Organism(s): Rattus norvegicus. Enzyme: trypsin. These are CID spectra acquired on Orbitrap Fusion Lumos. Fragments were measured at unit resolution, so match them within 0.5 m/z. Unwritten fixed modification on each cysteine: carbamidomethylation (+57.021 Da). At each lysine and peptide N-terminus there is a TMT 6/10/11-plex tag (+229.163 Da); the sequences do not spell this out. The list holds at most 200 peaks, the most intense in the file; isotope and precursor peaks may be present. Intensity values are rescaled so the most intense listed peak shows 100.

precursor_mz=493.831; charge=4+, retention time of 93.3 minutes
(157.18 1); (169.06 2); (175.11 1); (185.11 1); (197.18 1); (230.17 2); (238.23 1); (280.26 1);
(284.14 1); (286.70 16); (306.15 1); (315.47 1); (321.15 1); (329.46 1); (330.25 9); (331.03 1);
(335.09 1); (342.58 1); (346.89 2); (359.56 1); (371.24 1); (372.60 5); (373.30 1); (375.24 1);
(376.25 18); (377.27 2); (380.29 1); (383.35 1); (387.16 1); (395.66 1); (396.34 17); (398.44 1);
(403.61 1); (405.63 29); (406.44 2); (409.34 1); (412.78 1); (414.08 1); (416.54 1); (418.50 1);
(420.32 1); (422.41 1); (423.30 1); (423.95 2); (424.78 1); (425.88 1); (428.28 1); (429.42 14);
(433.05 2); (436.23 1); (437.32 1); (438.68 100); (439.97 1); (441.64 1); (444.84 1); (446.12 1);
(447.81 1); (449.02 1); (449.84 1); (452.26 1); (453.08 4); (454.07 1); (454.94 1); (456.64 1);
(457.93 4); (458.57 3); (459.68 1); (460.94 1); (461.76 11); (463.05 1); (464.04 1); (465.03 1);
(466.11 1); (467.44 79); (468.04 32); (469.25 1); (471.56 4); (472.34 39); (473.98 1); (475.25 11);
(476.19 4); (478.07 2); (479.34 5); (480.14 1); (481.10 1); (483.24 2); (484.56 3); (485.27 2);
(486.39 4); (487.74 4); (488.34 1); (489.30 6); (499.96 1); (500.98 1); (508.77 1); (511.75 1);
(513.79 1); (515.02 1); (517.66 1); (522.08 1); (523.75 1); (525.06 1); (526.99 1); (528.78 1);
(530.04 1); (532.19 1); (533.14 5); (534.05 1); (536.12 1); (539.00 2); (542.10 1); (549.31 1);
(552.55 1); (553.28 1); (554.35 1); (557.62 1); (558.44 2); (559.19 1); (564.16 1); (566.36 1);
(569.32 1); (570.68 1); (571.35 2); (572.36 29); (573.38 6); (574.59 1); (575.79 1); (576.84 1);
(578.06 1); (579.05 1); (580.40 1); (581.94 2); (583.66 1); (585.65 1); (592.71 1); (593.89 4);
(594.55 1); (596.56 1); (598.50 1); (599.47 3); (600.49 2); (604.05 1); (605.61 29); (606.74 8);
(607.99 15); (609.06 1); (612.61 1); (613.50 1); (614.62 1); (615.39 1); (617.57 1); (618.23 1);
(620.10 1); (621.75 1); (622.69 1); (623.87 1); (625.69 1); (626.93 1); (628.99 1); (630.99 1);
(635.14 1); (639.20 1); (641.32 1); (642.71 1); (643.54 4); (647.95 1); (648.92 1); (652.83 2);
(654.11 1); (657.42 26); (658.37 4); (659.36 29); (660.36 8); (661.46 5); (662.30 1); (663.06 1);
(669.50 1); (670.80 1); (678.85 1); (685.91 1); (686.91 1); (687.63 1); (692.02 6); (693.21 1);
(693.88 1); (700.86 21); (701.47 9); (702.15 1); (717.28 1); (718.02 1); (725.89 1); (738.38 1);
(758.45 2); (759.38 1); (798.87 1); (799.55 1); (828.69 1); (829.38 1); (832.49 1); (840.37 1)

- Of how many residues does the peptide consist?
  Peptide length = 10 residues.

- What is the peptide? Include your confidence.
  #1 KKGNVVSPVK: 99%

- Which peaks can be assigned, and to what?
  - y1, 376.25
- y2, 475.25
- y3, 572.36
- y3²⁺, 286.70
- y4, 659.36
- y4²⁺, 330.25
- y5, 758.45
- y6²⁺, 429.42
- y7²⁺, 486.39
- b4²⁺, 558.44
- b5²⁺, 607.99
- b5³⁺, 405.63
- b6²⁺, 657.42
- b6³⁺, 438.68
- b7²⁺, 700.86
- b7³⁺, 468.04
- y1+i, 377.27
- y2+i, 476.19
- y3+i, 573.38
- y4+i, 660.36
- y5+i, 759.38

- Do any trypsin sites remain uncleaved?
  The number of missed sites is 2: after K1 and K2.

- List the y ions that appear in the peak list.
  y1, y2, y3, y4, y5, y6 and y7.

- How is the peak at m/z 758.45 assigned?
  The ion y5 accounts for m/z 758.45: the last 5 residues (VSPVK), charge 1+.

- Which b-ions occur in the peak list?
  b4, b5, b6 and b7.